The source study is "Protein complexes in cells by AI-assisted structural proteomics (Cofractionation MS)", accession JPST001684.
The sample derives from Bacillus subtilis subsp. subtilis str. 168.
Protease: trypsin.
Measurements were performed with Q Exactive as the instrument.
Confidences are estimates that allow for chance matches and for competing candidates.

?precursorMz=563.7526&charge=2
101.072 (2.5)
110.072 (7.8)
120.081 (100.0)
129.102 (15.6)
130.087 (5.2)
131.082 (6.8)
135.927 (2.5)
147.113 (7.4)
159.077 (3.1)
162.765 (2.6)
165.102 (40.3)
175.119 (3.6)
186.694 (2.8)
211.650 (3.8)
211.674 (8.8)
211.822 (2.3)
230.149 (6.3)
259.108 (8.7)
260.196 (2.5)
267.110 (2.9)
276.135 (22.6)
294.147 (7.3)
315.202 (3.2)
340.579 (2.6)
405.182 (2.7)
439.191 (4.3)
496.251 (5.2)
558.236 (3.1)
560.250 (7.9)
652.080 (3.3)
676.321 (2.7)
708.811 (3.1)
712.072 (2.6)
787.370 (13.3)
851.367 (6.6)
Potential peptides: {"FQYQHEM(ox)K": 0.99}
Molecular formula: C50H71N13O15S
Calculated mass: 1125.4913 Da
From protein: tRNA uridine 5-carboxymethylaminomethyl modification enzyme MnmG (mnmG, P25812)
Observed mass: 1125.491 Da
Stretches of unproven order: F1-Q2, H5-E6
Ion assignments:
101.072 (2.5) imm. Q
110.072 (7.8) imm. H
120.081 (100.0) imm. F
129.102 (15.6) y1-H2O
130.087 (5.2) y1-NH3
131.082 (6.8) ?
135.927 (2.5) ?
147.113 (7.4) y1
159.077 (3.1) ?
162.765 (2.6) ?
165.102 (40.3) ?
175.119 (3.6) ?
186.694 (2.8) ?
211.650 (3.8) ?
211.674 (8.8) ?
211.822 (2.3) ?
230.149 (6.3) y2-CH4SO
259.108 (8.7) b2-NH3
260.196 (2.5) ?
267.110 (2.9) HE internal
276.135 (22.6) b2
294.147 (7.3) y2
315.202 (3.2) ?
340.579 (2.6) ?
405.182 (2.7) y3-H2O
439.191 (4.3) b3
496.251 (5.2) y4-CH4SO
558.236 (3.1) ?
560.250 (7.9) y4
652.080 (3.3) ?
676.321 (2.7) ?
708.811 (3.1) ?
712.072 (2.6) ?
787.370 (13.3) y6-CH4SO
851.367 (6.6) y6